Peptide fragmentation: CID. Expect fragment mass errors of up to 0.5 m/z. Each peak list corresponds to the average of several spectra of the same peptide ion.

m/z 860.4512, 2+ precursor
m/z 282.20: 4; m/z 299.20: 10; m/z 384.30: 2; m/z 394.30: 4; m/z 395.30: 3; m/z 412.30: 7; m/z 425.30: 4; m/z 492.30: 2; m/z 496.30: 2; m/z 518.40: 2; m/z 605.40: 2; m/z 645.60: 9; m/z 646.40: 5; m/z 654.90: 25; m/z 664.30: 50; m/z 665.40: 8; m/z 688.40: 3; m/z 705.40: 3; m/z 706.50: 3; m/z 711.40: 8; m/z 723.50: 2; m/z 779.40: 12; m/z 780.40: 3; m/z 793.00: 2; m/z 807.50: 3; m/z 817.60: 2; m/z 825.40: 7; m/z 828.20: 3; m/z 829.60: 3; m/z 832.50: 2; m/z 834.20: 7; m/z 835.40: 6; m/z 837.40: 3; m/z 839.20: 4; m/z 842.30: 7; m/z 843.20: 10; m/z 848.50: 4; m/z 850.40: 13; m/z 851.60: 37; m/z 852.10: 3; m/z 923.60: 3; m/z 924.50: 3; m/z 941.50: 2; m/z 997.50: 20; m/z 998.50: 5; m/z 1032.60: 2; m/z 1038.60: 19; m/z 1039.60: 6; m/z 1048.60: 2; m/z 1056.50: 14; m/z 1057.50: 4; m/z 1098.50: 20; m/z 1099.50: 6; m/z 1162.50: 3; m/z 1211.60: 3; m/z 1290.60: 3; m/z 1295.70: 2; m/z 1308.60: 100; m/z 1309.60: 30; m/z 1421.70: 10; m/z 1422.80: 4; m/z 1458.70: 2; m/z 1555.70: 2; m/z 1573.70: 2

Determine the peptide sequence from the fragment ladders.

For the precursor at m/z 860.4512 in charge state 2+, the neutral mass is 1718.888 Da.

Here is the y series, read from the C-terminus and starting from water plus a proton (19.018):
y(n) 425.30: +406.28 = residues not identified by this step
y(n) 496.30: +71.00 = A
y(n) 664.30: +168.00 = a mass that would fit A + P
y(n) 779.40: +115.10 = D
y(n) 850.40: +71.00 = A
y(n) 997.50: +147.10 = F
y(n) 1098.50: +101.00 = T
y(n) 1211.60: +113.10 = L/I
y(n) 1308.60: +97.00 = P
y(n) 1421.70: +113.10 = L/I
Between the last y ion and the whole peptide (MH+): 298.20 = residues not identified by this step

b ions read from the N-terminal end; the starting point is a proton (1.007):
b(n) 299.20: +298.19 = residues not identified by this step
b(n) 412.30: +113.10 = L/I
b(n) 723.50: +311.20 = residues not identified by this step
b(n) 941.50: +218.00 = a mass that would fit A + F, or A + M(+15.99), or C + D, or M + S
b(n) 1056.50: +115.00 = D
b(n) 1295.70: +239.20 = residues not identified by this step
b(n) 1458.70: +163.00 = Y
b(n) 1573.70: +115.00 = D
Step from the last b ion to MH+ less water: 128.18 = K/Q

The steps fix <298.19>LPLTFAD<168.00>AYD(K/Q), where a mass stands for residues that they leave open. L = Leu or Ile.

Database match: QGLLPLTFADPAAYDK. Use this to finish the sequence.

Gap 298.19 -> QGL (298.164)
Gap 168.00 -> PA (168.090)
The peptide's calculated mass is 1718.888 Da.

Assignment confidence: very high, 99%
Annotation:
ion	m/z
b3-NH3	282.20
b3	299.20
a4	384.30
b4-H2O	394.30
b4	412.30
y3	425.30
b5-NH3	492.30
y4	496.30
b6-NH3	605.40
y12 2+	654.90
y6	664.30
y6 M+1	665.40
b7-H2O	705.40
b7-NH3	706.50
y13 2+	711.40
b7	723.50
y7	779.40
y7 M+1	780.40
y8-H2O	832.50
y8	850.40
prec-H2O 2+	851.60
b9-H2O	923.60
b9-NH3	924.50
b9	941.50
y9	997.50
y9 M+1	998.50
b10-H2O	1038.60
b10	1056.50
b10 M+1	1057.50
y10	1098.50
y10 M+1	1099.50
y11	1211.60
y12-H2O	1290.60
b13	1295.70
y12	1308.60
y12 M+1	1309.60
y13	1421.70
y13 M+1	1422.80
b14	1458.70
b15-H2O	1555.70
b15	1573.70